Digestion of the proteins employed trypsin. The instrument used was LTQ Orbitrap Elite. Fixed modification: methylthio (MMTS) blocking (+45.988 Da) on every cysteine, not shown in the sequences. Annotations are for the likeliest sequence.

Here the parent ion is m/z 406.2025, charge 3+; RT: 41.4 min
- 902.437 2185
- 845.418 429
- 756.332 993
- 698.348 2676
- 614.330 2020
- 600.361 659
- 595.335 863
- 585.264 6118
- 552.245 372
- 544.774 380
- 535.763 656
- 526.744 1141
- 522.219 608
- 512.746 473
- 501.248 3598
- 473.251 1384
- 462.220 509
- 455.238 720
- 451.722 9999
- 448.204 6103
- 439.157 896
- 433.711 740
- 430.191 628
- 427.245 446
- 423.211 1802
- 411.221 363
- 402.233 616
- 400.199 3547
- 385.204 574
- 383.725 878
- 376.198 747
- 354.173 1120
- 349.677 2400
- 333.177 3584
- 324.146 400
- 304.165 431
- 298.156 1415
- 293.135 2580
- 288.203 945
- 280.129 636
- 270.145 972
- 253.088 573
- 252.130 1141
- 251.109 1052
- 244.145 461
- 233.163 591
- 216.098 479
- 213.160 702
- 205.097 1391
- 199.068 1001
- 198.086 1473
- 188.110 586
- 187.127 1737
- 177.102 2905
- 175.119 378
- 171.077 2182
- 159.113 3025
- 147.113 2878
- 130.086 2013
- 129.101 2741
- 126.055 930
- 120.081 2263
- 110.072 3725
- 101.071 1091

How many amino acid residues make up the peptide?
Peptide length = 11 residues.

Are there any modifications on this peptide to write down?
Yes, it has deamidation on N8.

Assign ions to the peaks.
- y1 +K, 147.113
- y3 +GE, 333.177
- y4 +N[+0.9840], 448.204
- y5 +H, 585.264
- y5^2, 293.135
- y6 +L, 698.348
- y6^2, 349.677
- y7 +F, 845.418
- y7^2, 423.211
- y8 +G, 902.437
- y8^2, 451.722
- y10^2 +SV, 544.774
- b2 +QS, 216.098
- b7^2, 385.204
- y1-H2O, 129.101
- y1-NH3, 130.086
- y4-H2O, 430.191
- y10-H2O^2, 535.763
- b2-H2O, 198.086
- b2-NH3, 199.068
- b4-H2O, 354.173
- b6-H2O, 614.330
- b7-H2O^2, 376.198
- b8-H2O^2, 433.711
- b9-H2O^2, 462.220
- b10-H2O^2, 526.744
- a1, 101.071
- precursor-H2O^3, 400.199
- int(GF-CO), 177.102
- int(GF), 205.097
- int(VGF), 304.165
- int(HN[+0.9840]GE), 439.157
- int(GFLH), 455.238
- immonium H, 110.072
- immonium F, 120.081

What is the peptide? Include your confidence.
QSVGFLHN[+0.9840]GEK - 99%

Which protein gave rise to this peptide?
Uncharacterized protein (POCTA_138.1.T0090058, A0A8S1SCR8, Paramecium octaurelia), residues 5096 to 5106 (shared; other genes: 2).